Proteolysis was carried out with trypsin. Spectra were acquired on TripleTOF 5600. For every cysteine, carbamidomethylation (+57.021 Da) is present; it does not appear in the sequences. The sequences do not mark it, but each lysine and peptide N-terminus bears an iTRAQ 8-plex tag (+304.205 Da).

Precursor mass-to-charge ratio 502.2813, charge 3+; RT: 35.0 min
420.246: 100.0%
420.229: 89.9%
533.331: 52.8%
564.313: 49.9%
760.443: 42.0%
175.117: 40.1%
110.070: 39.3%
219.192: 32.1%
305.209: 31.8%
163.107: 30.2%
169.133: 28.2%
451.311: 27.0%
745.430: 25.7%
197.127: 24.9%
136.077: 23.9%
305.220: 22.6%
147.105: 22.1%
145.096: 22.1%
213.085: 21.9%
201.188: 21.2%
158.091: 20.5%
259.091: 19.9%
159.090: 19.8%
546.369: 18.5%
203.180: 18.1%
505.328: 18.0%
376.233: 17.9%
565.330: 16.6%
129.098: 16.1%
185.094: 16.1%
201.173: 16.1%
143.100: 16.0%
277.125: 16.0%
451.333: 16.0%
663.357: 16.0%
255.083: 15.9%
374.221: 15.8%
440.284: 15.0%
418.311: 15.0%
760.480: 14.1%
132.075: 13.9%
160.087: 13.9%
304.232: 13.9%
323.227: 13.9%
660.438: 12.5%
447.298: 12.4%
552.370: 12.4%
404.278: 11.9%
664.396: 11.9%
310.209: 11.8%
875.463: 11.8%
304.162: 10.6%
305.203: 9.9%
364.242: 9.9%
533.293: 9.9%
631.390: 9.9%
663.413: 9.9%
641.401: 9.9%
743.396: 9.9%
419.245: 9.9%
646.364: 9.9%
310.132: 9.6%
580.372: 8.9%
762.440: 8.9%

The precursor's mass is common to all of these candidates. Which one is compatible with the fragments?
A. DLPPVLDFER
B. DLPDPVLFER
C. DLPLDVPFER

Answer: B
Matched b and y fragment ions: 5 for A, 7 for B and 5 for C.

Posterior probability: 99%
Explained peaks:
* 175.117 = y1
* 304.162 = y2
* 564.313 = y4
* 760.443 = y6
* 875.463 = y7
* 420.246 = b1
* 533.331 = b2
* 158.091 = y1-NH3
* 646.364 = y5-NH3
* 743.396 = y6-NH3
* 505.328 = a2